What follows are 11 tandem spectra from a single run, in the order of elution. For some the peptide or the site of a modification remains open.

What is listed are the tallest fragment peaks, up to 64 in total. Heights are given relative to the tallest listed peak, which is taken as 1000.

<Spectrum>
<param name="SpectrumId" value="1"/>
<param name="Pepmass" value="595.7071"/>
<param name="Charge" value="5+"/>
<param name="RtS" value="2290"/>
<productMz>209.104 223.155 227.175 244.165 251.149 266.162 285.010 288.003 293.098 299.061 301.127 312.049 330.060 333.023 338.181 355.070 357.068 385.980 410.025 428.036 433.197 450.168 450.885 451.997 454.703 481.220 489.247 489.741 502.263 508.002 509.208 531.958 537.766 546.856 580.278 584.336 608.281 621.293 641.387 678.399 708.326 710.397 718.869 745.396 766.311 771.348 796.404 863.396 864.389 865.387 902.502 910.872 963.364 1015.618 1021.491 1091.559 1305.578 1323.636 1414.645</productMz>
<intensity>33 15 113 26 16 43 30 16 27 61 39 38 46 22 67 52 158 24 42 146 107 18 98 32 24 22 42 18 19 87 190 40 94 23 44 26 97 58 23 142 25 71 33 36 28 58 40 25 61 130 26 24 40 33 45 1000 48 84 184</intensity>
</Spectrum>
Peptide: HGGQEVYHIHM[+15.9949]HLLGGRPLGPM[+15.9949]LAHKG 90%
Ions assigned: 710.397 is y14++ | 509.208 is b5 | 608.281 is b6 +V | 771.348 is b7 +Y | 454.703 is b8++ +H | 1021.491 is b9 +I | 1305.578 is b11 +HM[+15.9949] | 678.399 is y14-CH4SO++

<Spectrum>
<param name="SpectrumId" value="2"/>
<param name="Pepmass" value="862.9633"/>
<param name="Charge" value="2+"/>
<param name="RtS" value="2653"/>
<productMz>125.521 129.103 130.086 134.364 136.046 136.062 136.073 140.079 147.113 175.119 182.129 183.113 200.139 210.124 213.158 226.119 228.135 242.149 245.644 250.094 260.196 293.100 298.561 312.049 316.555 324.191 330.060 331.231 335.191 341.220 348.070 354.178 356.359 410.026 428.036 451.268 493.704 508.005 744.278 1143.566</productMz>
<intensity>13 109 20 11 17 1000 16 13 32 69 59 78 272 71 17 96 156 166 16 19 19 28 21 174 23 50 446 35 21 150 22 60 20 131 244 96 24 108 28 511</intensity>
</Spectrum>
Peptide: QVIQLPQQQDESALK 90%
Ions assigned: 147.113 is y1 +K | 260.196 is y2 +L | 331.231 is y3 +A | 1143.566 is y10 | 228.135 is b2 +QV | 341.220 is b3 +I | 129.103 is y1-H2O | 130.086 is y1-NH3 | 210.124 is b2-H2O | 324.191 is b3-NH3 | 451.268 is b4-H2O | 200.139 is a2 | 354.178 is internal PQQ

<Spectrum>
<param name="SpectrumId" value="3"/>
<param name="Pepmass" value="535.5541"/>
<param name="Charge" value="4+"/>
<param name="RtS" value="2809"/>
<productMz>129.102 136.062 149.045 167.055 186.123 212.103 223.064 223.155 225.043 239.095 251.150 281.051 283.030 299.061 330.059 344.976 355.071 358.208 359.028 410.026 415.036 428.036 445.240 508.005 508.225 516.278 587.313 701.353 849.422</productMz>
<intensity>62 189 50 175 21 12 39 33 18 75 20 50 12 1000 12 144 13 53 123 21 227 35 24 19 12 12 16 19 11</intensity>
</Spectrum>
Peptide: GKPSKPFVGVLSAGINAASPNK 90%
Ions assigned: 358.208 is y3 +PNK | 445.240 is y4 +S | 516.278 is y5 +A | 587.313 is y6 +A | 701.353 is y7 +N | 186.123 is b2 +GK | 129.102 is y1-H2O

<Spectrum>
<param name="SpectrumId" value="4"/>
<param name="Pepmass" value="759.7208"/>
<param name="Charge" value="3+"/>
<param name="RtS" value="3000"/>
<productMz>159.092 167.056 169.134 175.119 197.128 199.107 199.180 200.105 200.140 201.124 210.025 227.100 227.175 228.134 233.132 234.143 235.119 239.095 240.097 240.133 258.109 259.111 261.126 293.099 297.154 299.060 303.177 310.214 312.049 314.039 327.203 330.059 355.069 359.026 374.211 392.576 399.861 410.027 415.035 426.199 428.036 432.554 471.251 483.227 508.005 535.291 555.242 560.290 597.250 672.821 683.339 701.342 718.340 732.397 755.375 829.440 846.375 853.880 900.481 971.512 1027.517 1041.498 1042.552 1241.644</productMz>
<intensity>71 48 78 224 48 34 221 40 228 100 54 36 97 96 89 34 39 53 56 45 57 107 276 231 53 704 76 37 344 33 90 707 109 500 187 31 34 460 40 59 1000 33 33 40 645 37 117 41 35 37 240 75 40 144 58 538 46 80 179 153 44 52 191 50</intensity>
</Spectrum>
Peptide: LIM[+15.9949]IFDSAEGAAAAAPAQEEKK 90%
Ions assigned: 732.397 is y6 | 829.440 is y7 +P | 900.481 is y8 +A | 971.512 is y9 +A | 1042.552 is y10 +A | 1241.644 is y13 +GAA | 227.175 is b2 +LI | 374.211 is b3 +M[+15.9949] | 310.214 is b3-CH4SO | 199.180 is a2

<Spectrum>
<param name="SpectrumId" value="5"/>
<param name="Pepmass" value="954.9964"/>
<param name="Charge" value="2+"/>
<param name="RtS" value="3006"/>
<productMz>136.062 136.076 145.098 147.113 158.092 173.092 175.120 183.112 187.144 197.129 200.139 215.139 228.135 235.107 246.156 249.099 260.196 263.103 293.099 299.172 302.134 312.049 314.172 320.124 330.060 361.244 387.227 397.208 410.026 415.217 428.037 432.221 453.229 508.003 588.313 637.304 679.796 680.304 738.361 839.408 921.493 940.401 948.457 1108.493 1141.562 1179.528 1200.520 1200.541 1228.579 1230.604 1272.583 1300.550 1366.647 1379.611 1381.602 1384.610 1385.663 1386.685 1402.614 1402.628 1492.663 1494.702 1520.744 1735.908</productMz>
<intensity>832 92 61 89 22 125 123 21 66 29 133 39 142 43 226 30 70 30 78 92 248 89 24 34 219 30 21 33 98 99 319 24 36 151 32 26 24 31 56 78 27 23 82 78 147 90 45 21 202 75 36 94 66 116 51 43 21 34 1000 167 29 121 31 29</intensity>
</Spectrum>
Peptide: DFGIDRPQQNTLYTLK 90%
Ions assigned: 147.113 is y1 +K | 260.196 is y2 +L | 361.244 is y3 +T | 263.103 is b2 +DF | 320.124 is b3 +G | 1272.583 is b11 | 1385.663 is b12 +L | 235.107 is a2 | 136.076 is immonium Y

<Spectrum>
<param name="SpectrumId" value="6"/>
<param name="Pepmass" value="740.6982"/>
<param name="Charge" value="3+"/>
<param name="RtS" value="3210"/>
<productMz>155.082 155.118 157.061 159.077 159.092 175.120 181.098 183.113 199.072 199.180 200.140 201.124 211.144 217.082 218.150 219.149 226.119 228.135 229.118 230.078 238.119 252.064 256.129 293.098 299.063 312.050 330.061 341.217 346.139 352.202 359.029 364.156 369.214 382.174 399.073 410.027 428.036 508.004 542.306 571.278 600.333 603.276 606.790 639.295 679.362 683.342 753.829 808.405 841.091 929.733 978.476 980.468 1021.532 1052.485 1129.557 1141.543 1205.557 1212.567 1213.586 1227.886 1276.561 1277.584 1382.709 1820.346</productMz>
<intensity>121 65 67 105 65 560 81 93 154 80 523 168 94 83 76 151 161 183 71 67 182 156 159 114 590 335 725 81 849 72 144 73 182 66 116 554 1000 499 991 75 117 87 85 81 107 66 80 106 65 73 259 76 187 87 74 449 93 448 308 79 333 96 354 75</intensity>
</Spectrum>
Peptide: DTFVGPTLIAYSM[+15.9949]EHPGAAAR 90%
Ions assigned: 175.120 is y1 +R | 542.306 is y6 | 679.362 is y7 +H | 808.405 is y8 +E | 1205.557 is y11 +YSM[+15.9949] | 603.276 is y11++ | 1276.561 is y12 +A | 217.082 is b2 +DT | 364.156 is b3 +F | 978.476 is y10-CH4SO | 1141.543 is y11-CH4SO | 571.278 is y11-CH4SO++ | 199.072 is b2-H2O | 346.139 is b3-H2O | 226.119 is internal PGA | 238.119 is internal GPT-H2O | 256.129 is internal GPT | 369.214 is internal GPTL

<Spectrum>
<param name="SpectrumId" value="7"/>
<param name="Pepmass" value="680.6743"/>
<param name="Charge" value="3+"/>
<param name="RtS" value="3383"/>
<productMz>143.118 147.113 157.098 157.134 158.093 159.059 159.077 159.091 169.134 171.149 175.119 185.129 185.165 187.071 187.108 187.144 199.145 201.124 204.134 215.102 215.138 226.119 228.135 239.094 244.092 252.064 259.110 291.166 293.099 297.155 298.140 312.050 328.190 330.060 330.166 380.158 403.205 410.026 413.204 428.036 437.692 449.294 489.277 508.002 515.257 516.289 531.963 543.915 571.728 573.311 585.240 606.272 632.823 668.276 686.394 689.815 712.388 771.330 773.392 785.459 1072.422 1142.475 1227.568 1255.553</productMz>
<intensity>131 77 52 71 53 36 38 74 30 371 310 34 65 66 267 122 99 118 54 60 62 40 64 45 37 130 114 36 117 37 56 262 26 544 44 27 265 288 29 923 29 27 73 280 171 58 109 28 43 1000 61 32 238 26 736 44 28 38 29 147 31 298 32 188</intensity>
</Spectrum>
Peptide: GENFHWQGDALVIGIGNGR 99%
Ions assigned: 175.119 is y1 +R | 403.205 is y4 +GNG | 516.289 is y5 +I | 573.311 is y6 +G | 686.394 is y7 +I | 785.459 is y8 +V | 187.071 is b2 +GE | 585.240 is b5 +NFH | 771.330 is b6 +W | 1142.475 is b10 | 571.728 is b10++ | 1255.553 is b11 +L | 158.093 is y1-NH3 | 159.077 is a2 | 228.135 is internal GIG | 244.092 is internal GDA | 159.091 is immonium W

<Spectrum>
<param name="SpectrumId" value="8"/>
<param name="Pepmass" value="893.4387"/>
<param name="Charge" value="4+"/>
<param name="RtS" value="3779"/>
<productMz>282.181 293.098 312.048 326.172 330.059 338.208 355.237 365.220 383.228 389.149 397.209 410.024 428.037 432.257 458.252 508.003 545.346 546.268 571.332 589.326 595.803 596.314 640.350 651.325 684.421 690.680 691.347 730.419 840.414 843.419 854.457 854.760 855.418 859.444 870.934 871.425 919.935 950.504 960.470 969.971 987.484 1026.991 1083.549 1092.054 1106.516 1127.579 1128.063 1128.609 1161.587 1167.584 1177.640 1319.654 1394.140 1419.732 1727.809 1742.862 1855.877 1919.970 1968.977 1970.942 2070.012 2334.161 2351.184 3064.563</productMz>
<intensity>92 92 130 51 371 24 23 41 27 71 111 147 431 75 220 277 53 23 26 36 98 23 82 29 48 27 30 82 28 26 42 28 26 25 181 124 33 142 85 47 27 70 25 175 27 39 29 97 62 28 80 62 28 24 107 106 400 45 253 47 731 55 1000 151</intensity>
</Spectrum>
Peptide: IISSPTWSGLEDEHVSYNAGYTNVHELIPWR 60%; none of these 40%
Ions assigned: 458.252 is y3 +PWR | 571.332 is y4 +I | 684.421 is y5 +L | 950.504 is y7 +HE | 1919.970 is y16 | 960.470 is y16++ | 383.228 is b4-H2O | 854.457 is b8-H2O

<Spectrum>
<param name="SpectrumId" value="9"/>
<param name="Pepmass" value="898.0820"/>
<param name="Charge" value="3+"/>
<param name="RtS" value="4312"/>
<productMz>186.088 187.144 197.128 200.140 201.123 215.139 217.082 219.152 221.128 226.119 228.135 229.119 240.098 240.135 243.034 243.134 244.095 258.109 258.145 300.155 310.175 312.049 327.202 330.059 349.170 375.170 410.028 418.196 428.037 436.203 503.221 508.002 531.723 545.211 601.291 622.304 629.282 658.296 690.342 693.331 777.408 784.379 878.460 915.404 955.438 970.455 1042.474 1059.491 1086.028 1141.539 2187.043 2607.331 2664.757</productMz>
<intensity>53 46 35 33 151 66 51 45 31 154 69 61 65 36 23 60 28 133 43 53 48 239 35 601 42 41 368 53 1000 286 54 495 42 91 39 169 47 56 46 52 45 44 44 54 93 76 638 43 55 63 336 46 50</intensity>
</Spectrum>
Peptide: ASEQELEQM[+15.9949]ASALFVSDFASVSSDK 90%
Ions assigned: 349.170 is y3 +SDK | 436.203 is y4 +S | 622.304 is y6 +SV | 693.331 is y7 +A | 955.438 is y9 +DF | 1042.474 is y10 +S | 1141.539 is y11 +V | 545.211 is b5 | 658.296 is b6 +L | 915.404 is b8 +EQ | 418.196 is y4-H2O | 240.135 is internal ASV-H2O | 258.145 is internal ASV

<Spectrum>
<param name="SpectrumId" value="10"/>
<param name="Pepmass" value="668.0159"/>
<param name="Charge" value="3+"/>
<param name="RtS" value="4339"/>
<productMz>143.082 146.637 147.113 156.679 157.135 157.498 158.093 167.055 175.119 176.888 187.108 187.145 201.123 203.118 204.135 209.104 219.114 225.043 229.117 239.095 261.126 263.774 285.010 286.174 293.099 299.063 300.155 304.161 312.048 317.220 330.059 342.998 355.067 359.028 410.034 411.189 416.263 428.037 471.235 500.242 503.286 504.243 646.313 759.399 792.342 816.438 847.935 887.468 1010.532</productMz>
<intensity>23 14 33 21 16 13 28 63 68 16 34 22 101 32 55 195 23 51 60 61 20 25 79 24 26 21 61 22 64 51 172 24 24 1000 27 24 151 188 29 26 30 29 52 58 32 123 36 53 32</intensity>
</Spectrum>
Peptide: FADVAC[+57.0215]AGPLLAAELDALGK 90%
Ions assigned: 147.113 is y1 +K | 204.135 is y2 +G | 317.220 is y3 +L | 503.286 is y5 +DA | 816.438 is y8 +AEL | 887.468 is y9 +A | 219.114 is b2 +FA | 504.243 is b5 +DVA | 792.342 is b8 +C[+57.0215]AG | 187.108 is y2-NH3

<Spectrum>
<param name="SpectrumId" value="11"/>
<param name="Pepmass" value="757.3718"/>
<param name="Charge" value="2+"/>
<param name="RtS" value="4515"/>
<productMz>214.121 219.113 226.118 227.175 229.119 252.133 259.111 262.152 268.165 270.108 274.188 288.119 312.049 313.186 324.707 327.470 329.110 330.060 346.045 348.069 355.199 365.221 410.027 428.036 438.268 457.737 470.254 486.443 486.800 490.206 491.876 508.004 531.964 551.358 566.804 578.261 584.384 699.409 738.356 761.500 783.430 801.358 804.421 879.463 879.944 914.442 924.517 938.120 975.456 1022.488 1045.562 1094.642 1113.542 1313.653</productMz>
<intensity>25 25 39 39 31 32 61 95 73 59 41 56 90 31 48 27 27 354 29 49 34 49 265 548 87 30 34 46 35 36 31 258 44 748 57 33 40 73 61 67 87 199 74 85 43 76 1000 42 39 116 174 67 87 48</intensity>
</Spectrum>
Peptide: AESLAQLFMDNFK 90%
Ions assigned: 801.358 is y6 | 914.442 is y7 +L | 1113.542 is y9 +AQ | 1313.653 is y11 +SL | 288.119 is b3 +AES | 270.108 is b3-H2O

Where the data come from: Runs appear to be phosphoproteomic analyses (HAMMOC phosphopeptide enrichment) of Klebsiella pneumoniae and a magA-related sample. The digesting enzyme was trypsin.